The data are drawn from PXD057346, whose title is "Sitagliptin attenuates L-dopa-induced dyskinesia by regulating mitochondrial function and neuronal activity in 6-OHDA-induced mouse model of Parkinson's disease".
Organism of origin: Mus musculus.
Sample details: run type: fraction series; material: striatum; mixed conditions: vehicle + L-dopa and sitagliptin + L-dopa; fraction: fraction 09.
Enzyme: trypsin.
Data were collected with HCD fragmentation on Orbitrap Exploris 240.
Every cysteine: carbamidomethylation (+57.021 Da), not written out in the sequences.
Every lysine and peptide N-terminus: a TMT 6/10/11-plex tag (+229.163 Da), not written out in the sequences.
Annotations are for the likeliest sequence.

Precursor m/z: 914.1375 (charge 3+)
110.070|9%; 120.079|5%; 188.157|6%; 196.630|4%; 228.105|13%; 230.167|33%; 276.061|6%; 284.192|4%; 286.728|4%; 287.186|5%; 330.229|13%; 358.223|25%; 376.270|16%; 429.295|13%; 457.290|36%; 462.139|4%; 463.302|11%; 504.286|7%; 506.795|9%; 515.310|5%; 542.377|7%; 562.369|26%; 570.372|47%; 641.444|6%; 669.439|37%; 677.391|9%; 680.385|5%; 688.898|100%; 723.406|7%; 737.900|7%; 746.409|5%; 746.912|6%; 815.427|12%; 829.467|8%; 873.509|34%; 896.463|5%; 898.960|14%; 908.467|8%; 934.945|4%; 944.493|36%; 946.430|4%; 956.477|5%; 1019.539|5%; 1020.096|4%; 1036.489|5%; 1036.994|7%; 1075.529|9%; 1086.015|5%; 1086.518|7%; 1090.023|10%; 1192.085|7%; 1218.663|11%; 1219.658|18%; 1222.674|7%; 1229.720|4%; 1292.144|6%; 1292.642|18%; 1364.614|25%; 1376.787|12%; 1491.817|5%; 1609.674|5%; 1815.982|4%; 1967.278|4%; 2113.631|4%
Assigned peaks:
* 376.270 = y1
* 463.302 = y2
* 562.369 = y3
* 677.391 = y4
* 873.509 = y6
* 515.310 = y7^2
* 1229.720 = y9
* 1376.787 = y10
* 688.898 = y10^2
* 1491.817 = y11
* 746.409 = y11^2
* 898.960 = y14^2
* 956.477 = y15^2
* 1036.489 = y16^2
* 1086.015 = y17^2
* 1192.085 = y19^2
* 287.186 = b1
* 358.223 = b2
* 457.290 = b3
* 570.372 = b4
* 669.439 = b5
* 829.467 = b6
* 944.493 = b7
* 1075.529 = b8
* 1364.614 = b11
* 1090.023 = b18^2
* 506.795 = y7-NH3^2
* 680.385 = y10-NH3^2
* 737.900 = y11-NH3^2
* 330.229 = a2
* 429.295 = a3
* 542.377 = a4
* 641.444 = a5
* 908.467 = precursor-NH3^3
* 276.061 = internal CD
* 284.192 = internal AVL
* 504.286 = internal FLSR
* 120.079 = F immonium
* 230.167 = intact tag
* 746.912 = y11^2+i
* 1036.994 = y16^2+i
* 1086.518 = y17^2+i
ID: GAVLVCDMSSN[+0.9840]FLSRPVDVSK, probability 99%
Mods: deamidation on N11
Molecular formula: C113[13C]8H200N28[15N]2O37S2
Matched intensity: 80%
Bond coverage: 17 of 20
Protein match: Phosphoserine aminotransferase (Psat1, Q99K85)
Protein positions: 170-190
Observed mass: 2739.391 Da
Order not shown by the fragments: L13-S14, P16-V17